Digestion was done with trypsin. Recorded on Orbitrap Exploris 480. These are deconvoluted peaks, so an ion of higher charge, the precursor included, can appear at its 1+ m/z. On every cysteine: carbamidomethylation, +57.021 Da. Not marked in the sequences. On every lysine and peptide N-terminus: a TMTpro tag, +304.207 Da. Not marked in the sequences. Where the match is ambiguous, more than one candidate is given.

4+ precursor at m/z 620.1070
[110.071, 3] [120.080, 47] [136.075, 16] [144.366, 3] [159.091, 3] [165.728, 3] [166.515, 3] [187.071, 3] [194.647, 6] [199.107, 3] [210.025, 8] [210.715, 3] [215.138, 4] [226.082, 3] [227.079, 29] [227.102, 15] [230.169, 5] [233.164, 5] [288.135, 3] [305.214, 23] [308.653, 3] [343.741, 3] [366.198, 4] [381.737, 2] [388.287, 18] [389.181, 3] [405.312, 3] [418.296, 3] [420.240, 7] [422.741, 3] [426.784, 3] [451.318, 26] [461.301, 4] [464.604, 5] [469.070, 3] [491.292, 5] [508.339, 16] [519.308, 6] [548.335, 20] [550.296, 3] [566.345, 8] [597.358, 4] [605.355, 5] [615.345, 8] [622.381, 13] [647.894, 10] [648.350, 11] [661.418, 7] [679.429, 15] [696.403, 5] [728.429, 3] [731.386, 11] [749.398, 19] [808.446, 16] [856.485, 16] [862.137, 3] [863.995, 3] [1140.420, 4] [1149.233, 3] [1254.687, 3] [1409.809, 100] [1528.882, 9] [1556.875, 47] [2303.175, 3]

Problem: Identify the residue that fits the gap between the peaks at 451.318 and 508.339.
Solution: gap=57.021; residue=glycine (G); residue mass=57.021

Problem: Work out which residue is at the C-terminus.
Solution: Lysine, K.

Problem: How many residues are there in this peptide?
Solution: Number of residues: 14.

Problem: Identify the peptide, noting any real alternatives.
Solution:
- DLDTLKDFIGENGK [99%]

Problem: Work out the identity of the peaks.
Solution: 120.080 imm(F); 187.071 internal GE; 215.138 internal TL; 305.214 cleaved tag; 420.240 b1; 451.318 y1; 508.339 y2; 548.335 internal KD; 605.355 y3-NH3; 622.381 y3; 647.894 b6 2+; 648.350 b3; 661.418 internal LKD; 696.403 b7-H2O 2+; 731.386 b4-H2O; 749.398 b4; 808.446 y5; 863.995 b10 2+; 1409.809 b7; 1528.882 a8; 1556.875 b8

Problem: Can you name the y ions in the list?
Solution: y1, y2, y3 and y5.

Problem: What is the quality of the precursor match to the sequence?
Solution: Theoretical m/z 620.1071; mass error -0.2 ppm.

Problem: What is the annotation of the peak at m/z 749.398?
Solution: The ion b4 gives the peak at m/z 749.398; it corresponds to the first 4 residues (DLDT), charge 1+.

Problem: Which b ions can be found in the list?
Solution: b1, b3, b4, b6, b7, b8 and b10.